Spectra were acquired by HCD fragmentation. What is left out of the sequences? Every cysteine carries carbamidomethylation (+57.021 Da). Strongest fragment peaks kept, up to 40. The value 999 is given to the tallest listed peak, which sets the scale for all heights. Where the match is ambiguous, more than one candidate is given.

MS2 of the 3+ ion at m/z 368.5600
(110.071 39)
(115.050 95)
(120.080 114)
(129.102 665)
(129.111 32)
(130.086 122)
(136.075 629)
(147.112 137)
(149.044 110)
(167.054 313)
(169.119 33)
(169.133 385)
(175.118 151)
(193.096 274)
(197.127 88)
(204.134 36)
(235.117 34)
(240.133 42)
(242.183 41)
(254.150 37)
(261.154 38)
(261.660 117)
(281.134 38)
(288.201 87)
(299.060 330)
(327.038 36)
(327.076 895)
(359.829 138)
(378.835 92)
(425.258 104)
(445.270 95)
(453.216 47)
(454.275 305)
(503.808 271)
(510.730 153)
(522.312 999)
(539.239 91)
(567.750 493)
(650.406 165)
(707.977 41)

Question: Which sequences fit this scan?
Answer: PVGSLKPHLR
Confidence in the match: confident

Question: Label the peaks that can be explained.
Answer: 175.118: y1 | 288.201: y2 | 425.258: y3 | 522.312: y4 | 261.660: y4^2 | 650.406: y5 | 454.275: y8^2 | 503.808: y9^2 | 197.127: b2 | 254.150: b3 | 445.270: y8-H2O^2 | 169.133: a2 | 110.071: H immonium